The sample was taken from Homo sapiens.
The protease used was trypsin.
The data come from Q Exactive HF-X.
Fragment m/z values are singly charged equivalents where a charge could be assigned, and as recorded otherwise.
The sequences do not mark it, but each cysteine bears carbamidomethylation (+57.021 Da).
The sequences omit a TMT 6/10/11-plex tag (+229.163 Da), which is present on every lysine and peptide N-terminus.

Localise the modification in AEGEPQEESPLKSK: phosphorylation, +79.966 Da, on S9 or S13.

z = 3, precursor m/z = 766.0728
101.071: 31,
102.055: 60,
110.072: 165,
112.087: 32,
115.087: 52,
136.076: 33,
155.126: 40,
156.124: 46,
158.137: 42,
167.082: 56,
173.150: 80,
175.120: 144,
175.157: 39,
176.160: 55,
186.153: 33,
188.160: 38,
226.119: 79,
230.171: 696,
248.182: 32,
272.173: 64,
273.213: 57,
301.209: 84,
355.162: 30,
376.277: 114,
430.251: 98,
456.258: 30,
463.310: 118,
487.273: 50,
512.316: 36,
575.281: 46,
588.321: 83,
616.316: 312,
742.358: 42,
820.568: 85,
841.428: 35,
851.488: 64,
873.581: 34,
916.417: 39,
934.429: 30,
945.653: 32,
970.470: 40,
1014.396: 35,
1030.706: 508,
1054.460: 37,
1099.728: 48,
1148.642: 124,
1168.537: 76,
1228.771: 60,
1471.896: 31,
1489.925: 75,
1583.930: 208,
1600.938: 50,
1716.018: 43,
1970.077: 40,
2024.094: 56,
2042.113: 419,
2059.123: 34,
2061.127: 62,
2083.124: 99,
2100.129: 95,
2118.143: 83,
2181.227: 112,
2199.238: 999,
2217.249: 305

The modified site is S9, giving AEGEPQEES[+79.9663]PLKSK. The evidence from y2+ at 463.310, y3+ at 820.568 and y5+ at 1030.706 fits S9 and not S13.

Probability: 0.99
Explained peaks: y1+ +K (376.277); y2+ +S (463.310); y3+ +K (820.568); y5+ +PL (1030.706); b1+ +A (301.209); b2+ +E (430.251); b3+ +G (487.273); b4+ +E (616.316); b6+ +PQ (841.428); b7+ +E (970.470); y6-H3PO4+ (1099.728); y7-H3PO4+ (1228.771); b9-H3PO4+ (1168.537); a1+ (273.213); a4+ (588.321); int(EPQ) (355.162); immonium Q (101.071); immonium E (102.055); intact tag (230.171)